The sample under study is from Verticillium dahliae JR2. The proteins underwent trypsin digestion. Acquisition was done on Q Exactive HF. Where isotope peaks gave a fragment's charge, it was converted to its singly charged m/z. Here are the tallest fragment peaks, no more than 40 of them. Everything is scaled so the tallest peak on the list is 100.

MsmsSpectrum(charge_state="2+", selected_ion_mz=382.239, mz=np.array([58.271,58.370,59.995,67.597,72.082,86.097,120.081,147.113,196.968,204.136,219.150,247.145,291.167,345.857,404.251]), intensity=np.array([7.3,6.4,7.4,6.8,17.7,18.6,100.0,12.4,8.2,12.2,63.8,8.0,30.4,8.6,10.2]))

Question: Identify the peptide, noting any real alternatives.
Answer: FVLLSGK (confidence 0.99)

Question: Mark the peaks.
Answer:
imm(V): 72.082
imm(L/I): 86.097
imm(F): 120.081
y(1)+: 147.113
y(2)+: 204.136
a(2)+: 219.150
b(2)+: 247.145
y(3)+: 291.167
y(4)+: 404.251

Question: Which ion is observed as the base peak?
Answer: The peak at m/z 120.081 comes from imm(F), that is, the immonium ion of phenylalanine.